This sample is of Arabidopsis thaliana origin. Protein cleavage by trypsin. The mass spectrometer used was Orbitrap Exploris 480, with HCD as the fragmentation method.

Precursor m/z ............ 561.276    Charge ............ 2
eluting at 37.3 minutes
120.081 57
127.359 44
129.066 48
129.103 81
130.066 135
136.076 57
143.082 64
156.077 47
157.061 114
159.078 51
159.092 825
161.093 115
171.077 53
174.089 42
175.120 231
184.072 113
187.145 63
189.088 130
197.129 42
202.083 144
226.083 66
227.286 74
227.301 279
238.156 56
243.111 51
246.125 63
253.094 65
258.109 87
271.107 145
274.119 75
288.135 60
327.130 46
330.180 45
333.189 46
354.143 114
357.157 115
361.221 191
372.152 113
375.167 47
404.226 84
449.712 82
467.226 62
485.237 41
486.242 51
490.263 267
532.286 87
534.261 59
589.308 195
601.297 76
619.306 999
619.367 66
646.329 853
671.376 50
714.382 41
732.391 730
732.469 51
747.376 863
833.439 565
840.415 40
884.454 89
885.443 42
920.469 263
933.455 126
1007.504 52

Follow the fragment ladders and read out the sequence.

The precursor at m/z 561.276, charge 2+, has a neutral mass of 1120.537 Da.

y ladder, read from the C-terminal end, beginning with water plus a proton (19.018):
y1 175.120: +156.102 = R
y3 361.221: +186.101 = perhaps S + V (order unknown)
y4 490.263: +129.042 = E
y5 619.306: +129.043 = E
y6 732.391: +113.085 = L/I
y7 833.439: +101.048 = T
y8 920.469: +87.030 = S
y9 1007.504: +87.035 = S
Final y -> MH+: 114.04 = perhaps N, or G + G

Sequence with mass gaps: [114.04]SSTLEE[186.101]R. Any L could be I.

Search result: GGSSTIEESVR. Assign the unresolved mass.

Gap 114.04 -> GG (114.043)
Gap 186.101 -> SV (186.100)
Total: 1120.536 Da calculated, 1120.537 Da from the precursor.

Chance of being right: 99%
Peaks accounted for: 161.09 is internal ST-CO, 171.08 is internal ST-H2O, 174.09 is a3, 175.12 is y1, 184.07 is b3-H2O, 189.09 is internal ST, 202.08 is b3, 271.11 is b4-H2O, 361.22 is y3, 372.15 is b5-H2O, 485.24 is b6-H2O, 490.26 is y4, 601.30 is y5-H2O, 619.31 is y5, 714.38 is y6-H2O, 732.39 is y6, 833.44 is y7, 920.47 is y8, 1007.50 is y9